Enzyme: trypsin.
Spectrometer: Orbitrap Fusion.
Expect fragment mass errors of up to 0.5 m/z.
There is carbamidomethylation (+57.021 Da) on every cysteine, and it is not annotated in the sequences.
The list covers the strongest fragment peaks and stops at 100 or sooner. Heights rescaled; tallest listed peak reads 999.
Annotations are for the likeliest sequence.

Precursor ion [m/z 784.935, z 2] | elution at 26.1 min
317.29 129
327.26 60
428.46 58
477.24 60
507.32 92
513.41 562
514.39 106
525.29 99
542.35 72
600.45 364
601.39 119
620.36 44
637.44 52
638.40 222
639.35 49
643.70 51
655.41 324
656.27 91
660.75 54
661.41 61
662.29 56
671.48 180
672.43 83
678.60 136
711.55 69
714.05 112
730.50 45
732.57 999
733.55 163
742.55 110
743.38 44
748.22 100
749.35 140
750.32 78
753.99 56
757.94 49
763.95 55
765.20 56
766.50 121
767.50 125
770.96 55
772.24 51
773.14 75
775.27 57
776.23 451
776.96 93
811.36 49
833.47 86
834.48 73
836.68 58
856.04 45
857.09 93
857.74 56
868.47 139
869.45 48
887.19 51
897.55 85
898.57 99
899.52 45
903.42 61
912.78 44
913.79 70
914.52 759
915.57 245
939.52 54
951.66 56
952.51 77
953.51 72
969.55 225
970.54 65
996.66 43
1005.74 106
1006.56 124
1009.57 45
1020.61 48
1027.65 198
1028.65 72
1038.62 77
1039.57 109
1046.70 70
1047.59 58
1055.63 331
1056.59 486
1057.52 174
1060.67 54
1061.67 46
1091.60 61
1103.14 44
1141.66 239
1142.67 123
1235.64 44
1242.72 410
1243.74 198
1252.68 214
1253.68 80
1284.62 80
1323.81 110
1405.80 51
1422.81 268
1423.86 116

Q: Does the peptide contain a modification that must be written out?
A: No, nothing to report.

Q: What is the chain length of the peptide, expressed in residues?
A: 16 amino acid residues.

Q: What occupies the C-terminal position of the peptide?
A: The residue is lysine (K).

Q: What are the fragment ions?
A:
y3: 317.29
y5: 513.41
y6: 600.45
y7: 671.48
y9: 914.52
y10: 1027.65
y11: 1141.66
y12: 1242.72
y13^2+: 678.60
y14^2+: 714.05
b4: 327.26
b6: 542.35
b7: 655.41
b9: 898.57
b10: 969.55
b11: 1056.59
b13: 1252.68
b14: 1323.81
b15: 1422.81
y9-NH3: 897.55
y10-H2O: 1009.57
b6-NH3: 525.29
b7-H2O: 637.44
b7-NH3: 638.40
b8-NH3: 766.50
b10-NH3: 952.51
b11-H2O: 1038.62
b11-NH3: 1039.57
b13-NH3: 1235.64
b15-NH3: 1405.80
prec-H2O^2+: 776.23
y6 isotope: 601.39
b7-NH3 isotope: 639.35
b7 isotope: 656.27
y7 isotope: 672.43
b9 isotope: 899.52
y9 isotope: 915.57
b10 isotope: 970.54
b11 isotope: 1057.52
y11 isotope: 1142.67
y12 isotope: 1243.74
b13 isotope: 1253.68
b15 isotope: 1423.86

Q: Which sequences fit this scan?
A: AAAITNIQDASPVAVK - 99%

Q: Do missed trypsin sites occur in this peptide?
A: None present.

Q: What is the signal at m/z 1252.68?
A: Assignment for m/z 1252.68: b13, i.e. the first 13 residues (AAAITNIQDASPV), charge 1+.

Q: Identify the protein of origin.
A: Ferredoxin (B2M23_18370, A0AAC9W4P8), residues 157 to 172 (shared; other genes: 1).

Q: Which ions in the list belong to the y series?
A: y3, y5, y6, y7, y9, y10, y11, y12, y13 and y14.